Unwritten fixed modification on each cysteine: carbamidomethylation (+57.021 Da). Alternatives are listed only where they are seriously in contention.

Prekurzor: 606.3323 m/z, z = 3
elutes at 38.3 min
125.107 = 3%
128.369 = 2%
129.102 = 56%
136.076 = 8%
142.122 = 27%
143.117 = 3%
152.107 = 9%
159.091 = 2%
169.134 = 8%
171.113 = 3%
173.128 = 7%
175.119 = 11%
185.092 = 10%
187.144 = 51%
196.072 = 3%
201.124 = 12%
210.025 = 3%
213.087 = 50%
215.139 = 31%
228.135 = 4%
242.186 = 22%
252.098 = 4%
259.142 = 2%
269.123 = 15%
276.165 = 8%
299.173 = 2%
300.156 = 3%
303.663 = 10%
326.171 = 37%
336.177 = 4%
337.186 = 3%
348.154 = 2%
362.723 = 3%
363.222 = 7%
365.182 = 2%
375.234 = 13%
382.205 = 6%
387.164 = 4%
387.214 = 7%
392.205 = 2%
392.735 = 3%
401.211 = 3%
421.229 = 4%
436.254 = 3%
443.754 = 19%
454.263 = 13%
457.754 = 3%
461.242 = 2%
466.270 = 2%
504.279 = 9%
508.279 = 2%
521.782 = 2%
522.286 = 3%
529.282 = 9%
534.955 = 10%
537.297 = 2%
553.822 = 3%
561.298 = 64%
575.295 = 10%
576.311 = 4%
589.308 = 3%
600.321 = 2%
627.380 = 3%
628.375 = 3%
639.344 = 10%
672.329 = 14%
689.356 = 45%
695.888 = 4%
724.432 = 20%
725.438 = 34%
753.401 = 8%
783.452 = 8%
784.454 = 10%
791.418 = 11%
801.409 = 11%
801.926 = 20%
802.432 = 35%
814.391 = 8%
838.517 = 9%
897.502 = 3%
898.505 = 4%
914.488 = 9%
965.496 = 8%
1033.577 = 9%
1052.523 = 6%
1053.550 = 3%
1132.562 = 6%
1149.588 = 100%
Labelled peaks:
1149.588,y10
561.298,y5
187.144,a2
213.087,internal PD
689.356,y6
326.171,internal PDL
802.432,y7
215.139,b2
242.186,internal LK
801.926,y14++
672.329,y6-NH3
454.263,internal PDLK
375.234,y3
201.124,internal VT
175.119,y1
534.955,y14+++
185.092,internal PS
575.295,y10++
639.344,y11++
504.279,y4
136.076,immonium Y
753.401,y13++
276.165,y2
965.496,y8
173.128,internal VT-CO
1132.562,y10-NH3
1052.523,y9
695.888,y12++
336.177,y6-H2O++
522.286,b5-H2O
461.242,internal PSYL
600.321,parent-H2O+++
348.154,internal PSY
259.142,y2-NH3
508.279,b9++
299.173,internal LQG
Call: LTPDLKPSYLQGEVTR [0.99]
Mods: none | Formula: C81H133N21O26 | Precursor mass error: +1.1 ppm | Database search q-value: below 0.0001 | Observed mass: 1815.975 Da | Order taken from the database: L1-T2

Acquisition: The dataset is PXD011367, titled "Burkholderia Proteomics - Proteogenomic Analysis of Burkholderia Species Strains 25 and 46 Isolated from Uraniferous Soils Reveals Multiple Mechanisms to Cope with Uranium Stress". Organism of origin: Burkholderia sp. H5.7(2011). Experimental condition: strain: SRS-46; genome: SAMN08567954; material: cells; treatment: untreated (no uranium); dose: 0 µM uranium; time: 1 day; medium: 4 M medium with 0.04% yeast extract. The proteins were cleaved with trypsin. What were the spectra measured on? Q Exactive.